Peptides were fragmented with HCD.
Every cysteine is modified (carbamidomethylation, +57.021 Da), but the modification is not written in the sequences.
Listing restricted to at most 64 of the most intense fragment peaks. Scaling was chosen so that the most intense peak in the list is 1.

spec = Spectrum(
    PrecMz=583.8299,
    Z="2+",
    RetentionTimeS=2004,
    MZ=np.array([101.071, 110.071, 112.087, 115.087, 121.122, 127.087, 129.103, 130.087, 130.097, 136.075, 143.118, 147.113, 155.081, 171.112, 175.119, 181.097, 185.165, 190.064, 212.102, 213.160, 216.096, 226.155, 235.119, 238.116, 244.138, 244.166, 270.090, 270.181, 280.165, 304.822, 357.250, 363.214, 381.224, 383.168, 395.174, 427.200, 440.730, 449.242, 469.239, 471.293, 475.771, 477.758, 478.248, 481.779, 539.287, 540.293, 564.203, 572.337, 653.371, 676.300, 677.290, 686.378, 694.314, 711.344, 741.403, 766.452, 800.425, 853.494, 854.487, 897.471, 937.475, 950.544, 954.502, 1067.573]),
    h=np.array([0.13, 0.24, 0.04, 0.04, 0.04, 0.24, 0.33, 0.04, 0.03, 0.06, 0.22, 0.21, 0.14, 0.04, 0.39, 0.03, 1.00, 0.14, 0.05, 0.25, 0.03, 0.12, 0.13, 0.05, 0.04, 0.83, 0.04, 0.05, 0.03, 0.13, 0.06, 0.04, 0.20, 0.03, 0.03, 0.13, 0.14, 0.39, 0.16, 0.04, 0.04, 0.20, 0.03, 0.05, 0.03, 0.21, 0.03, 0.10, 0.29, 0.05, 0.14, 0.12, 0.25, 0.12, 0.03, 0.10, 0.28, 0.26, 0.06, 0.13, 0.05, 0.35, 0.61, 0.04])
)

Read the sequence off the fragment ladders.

Precursor m/z 583.8299 at 2+ works out to 1165.645 Da neutral mass.

y series, read from the C-terminus, beginning at water plus a proton (19.018):
y1 147.113: +128.095 = K
y2 244.166: +97.053 = P
y3 357.250: +113.084 = L/I
y4 471.293: +114.043 = N
y5 572.337: +101.044 = T
y6 686.378: +114.041 = N
y7 800.425: +114.047 = N
y8 897.471: +97.046 = P
y9 954.502: +57.031 = G
MH+ minus the last y ion: 212.15 = a gap that could be L/I + V

The b series is read from the N-terminus and starts from a proton (1.007):
b2 213.160: +212.153 = a gap that could be L/I + V
b3 270.181: +57.021 = G

Sequence with mass gaps: [gap 212.153]GPNNTNLPK. Leu and Ile weigh the same, so both are written L.

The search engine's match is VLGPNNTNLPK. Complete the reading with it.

212.153: VL, 212.152 by calculation
The whole peptide comes to 1165.646 Da, against 1165.645 measured.

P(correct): 0.99
Ions assigned:
m/z 185.165: a2
m/z 244.166: y2
m/z 954.502: y9
m/z 449.242: y8^2+
m/z 129.103: y1-H2O
m/z 800.425: y7
m/z 213.160: b2
m/z 127.087: int(GP-CO)
m/z 143.118: int(LG-CO)
m/z 147.113: y1
m/z 477.758: y9^2+
m/z 469.239: y9-NH3^2+
m/z 440.730: y8-NH3^2+
m/z 155.081: int(GP)
m/z 897.471: y8
m/z 226.155: y2-H2O
m/z 686.378: y6
m/z 572.337: y5
m/z 357.250: y3
m/z 937.475: y9-NH3
m/z 212.102: int(PN)
m/z 270.181: b3
m/z 471.293: y4
m/z 130.087: y1-NH3
m/z 171.112: int(LG)
m/z 383.168: int(GPNN)
m/z 216.096: int(NT)